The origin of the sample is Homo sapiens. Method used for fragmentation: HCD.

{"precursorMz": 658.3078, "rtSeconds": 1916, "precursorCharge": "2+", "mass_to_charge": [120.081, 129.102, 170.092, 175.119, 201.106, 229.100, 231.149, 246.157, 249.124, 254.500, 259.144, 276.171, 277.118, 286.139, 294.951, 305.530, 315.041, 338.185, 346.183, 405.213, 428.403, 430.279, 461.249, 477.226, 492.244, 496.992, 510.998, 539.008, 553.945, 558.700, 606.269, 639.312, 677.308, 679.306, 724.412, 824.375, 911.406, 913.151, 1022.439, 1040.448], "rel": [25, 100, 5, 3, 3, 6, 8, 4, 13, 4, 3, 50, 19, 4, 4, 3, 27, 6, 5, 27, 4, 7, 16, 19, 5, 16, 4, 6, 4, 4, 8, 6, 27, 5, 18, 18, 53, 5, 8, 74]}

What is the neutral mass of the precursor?
1314.601 Da, the result of (m/z minus 1.00728) times 2.

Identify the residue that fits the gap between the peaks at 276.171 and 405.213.
Observed 129.042, residue mass 129.043, matched to glutamate (E).

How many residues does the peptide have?
The peptide is 11 residues long.

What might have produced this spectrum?
1. FKESFAEMNRG [99%]

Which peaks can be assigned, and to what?
120.081 → immonium F
259.144 → b(2)-NH3
276.171 → b(2)
346.183 → y(3)
405.213 → b(3)
477.226 → y(4)
492.244 → b(4)
606.269 → y(5)
639.312 → b(5)
677.308 → y(6)
824.375 → y(7)
911.406 → y(8)
1022.439 → y(9)-H2O
1040.448 → y(9)

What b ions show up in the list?
b2, b3, b4 and b5.

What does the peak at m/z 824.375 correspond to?
mz=824.375; ion=y(7); description=the last 7 residues (FAEMNRG), charge 1+

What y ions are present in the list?
y3, y4, y5, y6, y7, y8 and y9.